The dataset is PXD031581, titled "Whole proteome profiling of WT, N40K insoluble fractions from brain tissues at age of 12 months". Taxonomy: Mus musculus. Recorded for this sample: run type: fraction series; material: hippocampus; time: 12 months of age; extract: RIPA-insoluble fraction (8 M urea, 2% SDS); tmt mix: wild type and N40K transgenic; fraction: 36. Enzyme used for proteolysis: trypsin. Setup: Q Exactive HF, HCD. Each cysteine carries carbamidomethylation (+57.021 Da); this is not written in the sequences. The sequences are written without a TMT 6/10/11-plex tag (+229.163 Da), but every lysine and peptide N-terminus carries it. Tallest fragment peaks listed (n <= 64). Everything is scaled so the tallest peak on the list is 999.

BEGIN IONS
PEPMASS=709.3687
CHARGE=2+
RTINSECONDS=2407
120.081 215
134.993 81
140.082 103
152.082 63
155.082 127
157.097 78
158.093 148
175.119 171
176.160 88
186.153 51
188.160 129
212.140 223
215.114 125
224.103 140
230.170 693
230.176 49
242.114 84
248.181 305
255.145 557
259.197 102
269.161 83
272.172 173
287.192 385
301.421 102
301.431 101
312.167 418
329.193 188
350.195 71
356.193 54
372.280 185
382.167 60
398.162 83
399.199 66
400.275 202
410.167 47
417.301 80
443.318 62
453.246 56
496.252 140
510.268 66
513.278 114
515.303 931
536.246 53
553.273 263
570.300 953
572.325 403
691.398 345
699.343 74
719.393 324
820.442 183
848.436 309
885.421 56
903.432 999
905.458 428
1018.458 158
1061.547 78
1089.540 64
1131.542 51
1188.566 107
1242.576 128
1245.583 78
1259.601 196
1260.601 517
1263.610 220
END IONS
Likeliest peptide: GLDGFQ[Deamidated]GPSGPR (confidence 99%)
PTMs: deamidation on Q6; Monoisotopic mass: 1416.7200 Da; Share of listed intensity explained: 74%; Cleavages seen: 10 of 11; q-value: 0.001; Protein match: Collagen alpha-2(IV) chain (Col4a2, P08122); Observed mass: 1416.723 Da; Order taken from the database: P8-S9
Peak labels: 120.081 (imm. F); 155.082 (int. GP); 158.093 (y1-17); 175.119 (y1); 224.103 (int. GPS-18); 230.170 (whole tag); 242.114 (int. GPS); 255.145 (y2-17); 259.197 (a1); 272.172 (y2); 287.192 (b1); 312.167 (y3-17); 329.193 (y3); 372.280 (a2); 399.199 (y4-17); 400.275 (b2); 496.252 (y5-17); 513.278 (y5); 515.303 (b3); 553.273 (y6-17); 570.300 (y6); 572.325 (b4); 691.398 (a5); 699.343 (y7); 719.393 (b5); 820.442 (a6); 848.436 (b6); 885.421 (y9-18); 903.432 (y9); 905.458 (b7); 1018.458 (y10); 1061.547 (a9); 1089.540 (b9); 1131.542 (y11)